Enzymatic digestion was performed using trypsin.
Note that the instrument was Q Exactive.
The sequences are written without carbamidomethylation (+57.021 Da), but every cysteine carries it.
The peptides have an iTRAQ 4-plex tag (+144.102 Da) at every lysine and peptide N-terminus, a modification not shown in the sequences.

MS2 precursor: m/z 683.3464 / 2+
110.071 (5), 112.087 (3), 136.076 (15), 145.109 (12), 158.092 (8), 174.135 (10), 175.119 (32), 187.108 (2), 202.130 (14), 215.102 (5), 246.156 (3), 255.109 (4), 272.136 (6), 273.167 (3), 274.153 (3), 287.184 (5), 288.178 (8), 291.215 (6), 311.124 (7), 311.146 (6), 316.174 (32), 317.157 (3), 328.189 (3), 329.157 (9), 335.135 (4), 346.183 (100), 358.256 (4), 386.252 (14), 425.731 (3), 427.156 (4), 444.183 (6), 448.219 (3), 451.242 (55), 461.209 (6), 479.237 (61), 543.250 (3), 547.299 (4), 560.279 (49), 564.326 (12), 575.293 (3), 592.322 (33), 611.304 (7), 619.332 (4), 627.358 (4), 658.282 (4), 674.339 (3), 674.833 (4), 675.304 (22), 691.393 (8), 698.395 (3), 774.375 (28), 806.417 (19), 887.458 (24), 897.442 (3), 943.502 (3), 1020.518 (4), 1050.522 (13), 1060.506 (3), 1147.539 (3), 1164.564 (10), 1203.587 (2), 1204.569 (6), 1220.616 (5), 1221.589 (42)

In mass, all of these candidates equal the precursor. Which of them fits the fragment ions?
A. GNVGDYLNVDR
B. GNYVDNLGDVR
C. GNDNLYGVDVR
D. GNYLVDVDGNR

It is D, GNYLVDVDGNR. b and y ions matched in the spectrum: 5 for A, 7 for B, 5 for C and 16 for D.

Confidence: secure
What each peak is: 175.12 y1, 346.18 y3, 461.21 y4, 560.28 y5, 675.30 y6, 774.38 y7, 887.46 y8, 1050.52 y9, 1164.56 y10, 202.13 b1, 316.17 b2, 479.24 b3, 592.32 b4, 691.39 b5, 806.42 b6, 1020.52 b8, 158.09 y1-NH3, 272.14 y2-NH3, 329.16 y3-NH3, 444.18 y4-NH3, 543.25 y5-NH3, 658.28 y6-NH3, 1147.54 y10-NH3, 575.29 b4-NH3, 1060.51 b9-NH3, 174.14 a1, 288.18 a2, 451.24 a3, 564.33 a4, 674.34 precursor-H2O^2, 674.83 precursor-NH3^2, 187.11 int(VD-CO), 215.10 int(VD), 328.19 int(LVD), 112.09 Imm-R-NH3, 136.08 Imm-Y, 145.11 tag ion